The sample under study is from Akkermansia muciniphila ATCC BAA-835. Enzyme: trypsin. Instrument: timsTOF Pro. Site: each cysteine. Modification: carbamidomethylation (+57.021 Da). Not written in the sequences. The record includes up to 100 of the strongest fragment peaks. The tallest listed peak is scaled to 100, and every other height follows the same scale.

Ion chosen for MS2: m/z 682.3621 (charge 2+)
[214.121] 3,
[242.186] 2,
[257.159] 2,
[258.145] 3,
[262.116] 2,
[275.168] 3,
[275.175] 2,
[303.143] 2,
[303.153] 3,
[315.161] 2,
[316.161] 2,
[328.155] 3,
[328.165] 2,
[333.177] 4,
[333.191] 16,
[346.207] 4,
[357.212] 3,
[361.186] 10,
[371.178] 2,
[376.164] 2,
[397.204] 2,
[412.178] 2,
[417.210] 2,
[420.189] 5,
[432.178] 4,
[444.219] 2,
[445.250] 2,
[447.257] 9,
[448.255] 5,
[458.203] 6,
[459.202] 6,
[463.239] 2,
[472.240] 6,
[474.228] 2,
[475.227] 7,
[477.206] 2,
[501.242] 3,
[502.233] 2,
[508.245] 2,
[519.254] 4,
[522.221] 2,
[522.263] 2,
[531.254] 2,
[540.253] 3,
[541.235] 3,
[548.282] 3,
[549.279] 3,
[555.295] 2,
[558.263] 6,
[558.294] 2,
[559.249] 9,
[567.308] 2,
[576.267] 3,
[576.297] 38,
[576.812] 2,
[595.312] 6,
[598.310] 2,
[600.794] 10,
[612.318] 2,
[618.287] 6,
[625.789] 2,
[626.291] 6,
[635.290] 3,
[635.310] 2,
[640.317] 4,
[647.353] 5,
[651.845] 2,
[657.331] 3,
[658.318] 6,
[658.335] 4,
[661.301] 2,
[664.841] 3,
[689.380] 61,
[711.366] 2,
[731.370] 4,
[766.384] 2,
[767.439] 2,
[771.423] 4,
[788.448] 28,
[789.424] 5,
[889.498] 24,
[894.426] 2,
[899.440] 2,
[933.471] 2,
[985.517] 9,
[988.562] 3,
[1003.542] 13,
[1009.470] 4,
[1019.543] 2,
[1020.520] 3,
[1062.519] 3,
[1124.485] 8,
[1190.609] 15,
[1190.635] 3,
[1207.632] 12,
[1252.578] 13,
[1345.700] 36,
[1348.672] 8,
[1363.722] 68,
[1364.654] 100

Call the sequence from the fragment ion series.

Taking the precursor at m/z 682.3621 with its charge of 2+, we get a neutral mass of 1362.710 Da.

Series: y; read from: C-terminus; start: water plus a proton (19.018):
y2 275.168: +256.150 = perhaps K + Q (order unknown)
y3 346.207: +71.039 = A
y4 447.257: +101.050 = T
y5 576.297: +129.040 = E
y6 689.380: +113.083 = L/I
y7 788.448: +99.068 = V
y8 889.498: +101.050 = T
y9 1003.542: +114.044 = N
y11 1207.632: +204.090 = perhaps F + G (order unknown)
Last y ion to MH+: 156.08 = perhaps R, or G + V (order unknown)

b series, N-terminal residue first, counted from a proton (1.007):
b(n) 214.121: +213.114 = perhaps G + R, or N + V (order unknown)
b(n) 361.186: +147.065 = F
b(n) 475.227: +114.041 = N
b(n) 576.267: +101.040 = T

The complement of y 1207.632 lies 57.03 from b 214.121: G

What the steps support is {156.08}GFNTVLETA{256.150}; they leave the rest open. Each L may be isoleucine.

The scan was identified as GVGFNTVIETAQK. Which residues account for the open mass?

Gap 156.08 -> GV (156.090)
Gap 256.150 -> QK (256.154)
Peptide mass: 1362.714 Da (calculated).

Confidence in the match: almost certain
Interpreted peaks: b3 = 214.121; y2-H2O = 257.159; y2-NH3 = 258.145; y2 = 275.168; a4 = 333.191; y3 = 346.207; b4 = 361.186; int GFNT = 420.189; y8++ = 445.250; y4 = 447.257; b5-NH3 = 458.203; b5 = 475.227; a6 = 548.282; b6-H2O = 558.263; y5-H2O = 558.294; b6-NH3 = 559.249; b6 = 576.267; y5 = 576.297; y11-H2O++ = 595.312; b7-H2O = 657.331; b7-NH3 = 658.318; y6 = 689.380; y7-NH3 = 771.423; y7 = 788.448; y8 = 889.498; y9-H2O = 985.517; y9 = 1003.542; y11-NH3 = 1190.609; y11 = 1207.632; precursor = 1363.722